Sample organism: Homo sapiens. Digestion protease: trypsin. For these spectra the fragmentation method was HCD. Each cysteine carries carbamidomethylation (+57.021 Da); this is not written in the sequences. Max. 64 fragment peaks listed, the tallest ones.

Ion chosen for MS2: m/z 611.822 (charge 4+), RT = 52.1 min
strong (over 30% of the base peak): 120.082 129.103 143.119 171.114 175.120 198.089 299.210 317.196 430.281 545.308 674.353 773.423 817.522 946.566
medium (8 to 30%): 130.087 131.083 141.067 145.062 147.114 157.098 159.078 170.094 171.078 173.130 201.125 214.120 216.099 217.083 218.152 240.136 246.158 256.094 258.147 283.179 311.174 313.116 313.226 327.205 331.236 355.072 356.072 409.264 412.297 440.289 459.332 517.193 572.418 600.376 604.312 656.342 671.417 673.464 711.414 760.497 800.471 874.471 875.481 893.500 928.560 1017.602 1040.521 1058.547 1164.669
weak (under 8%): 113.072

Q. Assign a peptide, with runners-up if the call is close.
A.
1. LGSAGGTDFSMKQFAEGSTLKLAK 99%

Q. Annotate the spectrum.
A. Imm-F 120.082; y1-18 129.103; y1-17 130.087; a2 143.119; y1 147.114; b2 171.114; internal-GSA-18 198.089; y2-17 201.125; internal-GSA 216.099; y2 218.152; b3-18 240.136; b3 258.147; b4-18 311.174; y3-18 313.226; y3 331.236; y8(2+) 409.264; y4 459.332; y5 572.418; y6 673.464; y7 760.497; y8 817.522; y9-18 928.560; y9 946.566; y10 1017.602; y20(2+) 1058.547; y11 1164.669

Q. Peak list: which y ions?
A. y1, y2, y3, y4, y5, y6, y7, y8, y9, y10, y11 and y20.